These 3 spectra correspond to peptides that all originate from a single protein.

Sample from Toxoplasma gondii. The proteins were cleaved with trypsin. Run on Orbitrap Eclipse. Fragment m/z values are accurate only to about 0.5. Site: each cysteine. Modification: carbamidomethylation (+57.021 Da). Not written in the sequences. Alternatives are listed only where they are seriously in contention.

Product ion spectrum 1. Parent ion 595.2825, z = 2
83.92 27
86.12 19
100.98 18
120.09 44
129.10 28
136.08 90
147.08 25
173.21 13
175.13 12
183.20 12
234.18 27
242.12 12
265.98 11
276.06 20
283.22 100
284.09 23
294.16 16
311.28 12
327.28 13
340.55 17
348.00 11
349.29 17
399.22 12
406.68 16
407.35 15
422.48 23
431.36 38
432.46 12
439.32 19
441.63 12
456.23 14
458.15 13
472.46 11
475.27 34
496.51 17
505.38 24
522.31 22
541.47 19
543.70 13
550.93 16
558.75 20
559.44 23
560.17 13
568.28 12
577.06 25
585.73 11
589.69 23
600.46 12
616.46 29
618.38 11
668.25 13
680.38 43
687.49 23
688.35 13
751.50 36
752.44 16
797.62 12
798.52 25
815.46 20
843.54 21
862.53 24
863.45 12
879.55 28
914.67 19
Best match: YFQASADLM(ox)K, probability 99%
Peak identities: a2 283.22 | Imm-F 120.09 | y6 680.38 | y8-H2O 2+ 431.36 | y7 751.50 | y1-H2O 129.10 | y8 879.55 | y1 147.08 | y4 522.31 | b3 439.32 | Imm-L/I 86.12 | y2 294.16 | y7 isotope 752.44 | y3 407.35 | b6 668.25 | b2 311.28

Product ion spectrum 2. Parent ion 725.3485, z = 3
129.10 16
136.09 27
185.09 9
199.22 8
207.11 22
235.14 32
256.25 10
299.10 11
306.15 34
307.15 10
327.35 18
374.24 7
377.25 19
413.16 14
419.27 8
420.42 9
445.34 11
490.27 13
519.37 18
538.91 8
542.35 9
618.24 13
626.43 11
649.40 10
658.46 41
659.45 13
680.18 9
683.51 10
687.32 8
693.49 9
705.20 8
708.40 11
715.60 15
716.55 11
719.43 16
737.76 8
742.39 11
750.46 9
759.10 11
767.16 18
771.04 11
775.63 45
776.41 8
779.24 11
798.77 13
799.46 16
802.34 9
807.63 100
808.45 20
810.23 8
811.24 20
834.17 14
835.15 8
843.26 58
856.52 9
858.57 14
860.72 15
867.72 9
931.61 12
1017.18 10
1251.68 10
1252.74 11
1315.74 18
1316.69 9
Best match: YAAALAPSNPNTM(ox)HTVQSER, probability 99%
Peak identities: y14 2+ 807.63 | y15 2+ 843.26 | b7 or y11 2+ 658.46 | b3 306.15 | b2 235.14 | Imm-Y 136.09 | a2 207.11 | b4 377.25 | y11 1315.74 | y4 519.37 | y6 719.43 | y12 2+ 715.60 | b5 490.27 | b15 2+ 779.24 | y13 2+ 759.10 | y11-H2O 2+ 649.40 | y7 856.52 | y11 isotope 1316.69 | y14 3+ 538.91 | y3-NH3 374.24

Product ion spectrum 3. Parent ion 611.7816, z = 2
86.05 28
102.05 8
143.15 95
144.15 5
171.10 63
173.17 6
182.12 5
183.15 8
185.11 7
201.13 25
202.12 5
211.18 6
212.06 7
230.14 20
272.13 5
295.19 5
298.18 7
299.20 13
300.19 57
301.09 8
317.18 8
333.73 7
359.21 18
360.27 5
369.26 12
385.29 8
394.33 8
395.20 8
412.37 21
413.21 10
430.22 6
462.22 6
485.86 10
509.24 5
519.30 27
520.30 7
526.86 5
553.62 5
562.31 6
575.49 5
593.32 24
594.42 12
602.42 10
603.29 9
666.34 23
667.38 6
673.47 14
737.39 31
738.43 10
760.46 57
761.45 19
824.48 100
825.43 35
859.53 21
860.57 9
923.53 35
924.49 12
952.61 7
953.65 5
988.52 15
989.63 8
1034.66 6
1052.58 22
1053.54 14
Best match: GIEVSAM(ox)CPSR, probability 99%
Peak identities: y7 824.48 | a2 143.15 | b2 171.10 | b3 300.19 | y8 923.53 | y7 isotope 825.43 | y6 737.39 | Imm-L/I 86.05 | y4 519.30 | y5 666.34 | y9 1052.58 | y3 359.21 | y9 isotope 1053.54 | y6 2+ 369.26 | y8 isotope 924.49 | y6 isotope 738.43 | y4 isotope 520.30 | y5 2+ 333.73 | y5 isotope 667.38 | y9-H2O 1034.66 | y8 2+ 462.22 | y9 2+ 526.86 | y3 isotope 360.27 | a3 272.13

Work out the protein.
Sjogren's syndrome/scleroderma autoantigen 1 (Autoantigen p27) protein (TGME49_212260, S8GEK6).

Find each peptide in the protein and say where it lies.
YFQASADLMK (221-230), GIEVSAMCPSR (284-294), YAAALAPSNPNTMHTVQSER (312-331).

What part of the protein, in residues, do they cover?
Together they cover 41 out of 351 residues (12%).